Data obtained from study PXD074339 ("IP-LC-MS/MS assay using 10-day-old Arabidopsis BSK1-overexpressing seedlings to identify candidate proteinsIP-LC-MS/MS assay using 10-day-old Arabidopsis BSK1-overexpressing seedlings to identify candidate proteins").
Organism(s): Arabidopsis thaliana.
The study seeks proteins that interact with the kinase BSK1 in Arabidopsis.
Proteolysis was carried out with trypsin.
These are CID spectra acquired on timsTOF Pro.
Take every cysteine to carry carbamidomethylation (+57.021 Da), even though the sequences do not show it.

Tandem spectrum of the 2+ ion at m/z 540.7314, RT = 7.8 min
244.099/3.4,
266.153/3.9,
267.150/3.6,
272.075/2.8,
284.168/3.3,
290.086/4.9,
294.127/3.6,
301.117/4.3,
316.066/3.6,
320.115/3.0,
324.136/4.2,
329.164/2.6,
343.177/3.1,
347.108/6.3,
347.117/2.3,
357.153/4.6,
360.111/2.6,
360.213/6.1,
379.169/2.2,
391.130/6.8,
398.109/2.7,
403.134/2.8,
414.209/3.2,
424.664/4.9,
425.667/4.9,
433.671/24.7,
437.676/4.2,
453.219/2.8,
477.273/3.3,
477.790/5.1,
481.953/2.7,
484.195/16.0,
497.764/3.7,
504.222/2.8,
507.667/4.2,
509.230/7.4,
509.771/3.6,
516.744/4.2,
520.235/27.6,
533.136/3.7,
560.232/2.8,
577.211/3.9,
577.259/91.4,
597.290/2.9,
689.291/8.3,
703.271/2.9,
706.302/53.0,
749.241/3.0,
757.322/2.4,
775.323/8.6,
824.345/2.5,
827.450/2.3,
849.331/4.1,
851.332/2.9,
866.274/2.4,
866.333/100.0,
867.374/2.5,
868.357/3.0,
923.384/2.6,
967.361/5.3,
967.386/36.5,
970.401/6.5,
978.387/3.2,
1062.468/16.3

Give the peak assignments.
520.24	y5
577.26	y6
706.30	y7
866.33	y8
433.67	y8++
967.39	y9
484.20	y9++
504.22	b4
343.18	y4-NH3
560.23	y6-NH3
424.66	y8-H2O++
272.08	internal-CE-H2O
290.09	internal-CE
347.11	internal-CEG
391.13	internal-TCE

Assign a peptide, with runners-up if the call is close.
LTCEGCGGAR 99%

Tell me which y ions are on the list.
y5, y6, y7, y8 and y9.

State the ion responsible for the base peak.
The signal at m/z 866.333 is annotated y8: the last 8 residues (CEGCGGAR), charge 1+.

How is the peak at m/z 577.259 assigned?
m/z 577.259 represents y6, namely the last 6 residues (GCGGAR), charge 1+.